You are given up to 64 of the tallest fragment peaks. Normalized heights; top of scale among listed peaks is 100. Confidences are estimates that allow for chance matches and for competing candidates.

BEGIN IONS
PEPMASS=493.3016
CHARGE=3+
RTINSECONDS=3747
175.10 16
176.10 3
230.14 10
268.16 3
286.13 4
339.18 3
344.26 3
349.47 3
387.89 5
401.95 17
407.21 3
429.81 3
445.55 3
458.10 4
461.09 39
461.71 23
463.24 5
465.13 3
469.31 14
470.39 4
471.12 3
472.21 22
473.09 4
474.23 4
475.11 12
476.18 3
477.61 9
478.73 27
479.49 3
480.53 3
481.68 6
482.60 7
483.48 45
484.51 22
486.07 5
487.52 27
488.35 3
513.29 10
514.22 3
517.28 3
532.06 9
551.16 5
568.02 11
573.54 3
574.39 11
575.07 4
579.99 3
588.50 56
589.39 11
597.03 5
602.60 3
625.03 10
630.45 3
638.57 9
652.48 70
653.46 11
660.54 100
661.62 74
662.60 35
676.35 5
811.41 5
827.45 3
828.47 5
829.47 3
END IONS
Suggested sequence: (tmt)-NTK(tmt)YPIQR, 99%
PTMs: a TMT 6/10/11-plex tag on the N-terminus and a TMT 6/10/11-plex tag on K3
Explained intensity: 33%
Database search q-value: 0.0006
Source protein: Cytoplasmic dynein 1 heavy chain 1 (DYNC1H1, Q14204)
Position in protein: 369-376
Taxon: Homo sapiens
Fragment annotation:
m/z 175.10: y1
m/z 344.26: b1
m/z 401.95: b3(2+)
m/z 483.48: b4(2+)
m/z 487.52: precursor-H2O(3+)
m/z 513.29: y4
m/z 514.22: y4+i
m/z 517.28: y6(2+)
m/z 532.06: b5(2+)
m/z 568.02: y7(2+)
m/z 588.50: b6(2+)
m/z 652.48: b7(2+)
m/z 676.35: y5

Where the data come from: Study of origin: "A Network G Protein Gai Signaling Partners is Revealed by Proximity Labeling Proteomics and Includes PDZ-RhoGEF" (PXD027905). The sample is from Homo sapiens. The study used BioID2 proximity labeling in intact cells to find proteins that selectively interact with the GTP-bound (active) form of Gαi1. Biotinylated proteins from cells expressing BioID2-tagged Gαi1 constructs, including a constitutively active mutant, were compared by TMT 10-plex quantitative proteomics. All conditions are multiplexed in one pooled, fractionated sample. Protease used: trypsin. Tandem mass spectra were obtained on Orbitrap Fusion by means of CID fragmentation. The fragment scans are low resolution (about ±0.5 m/z).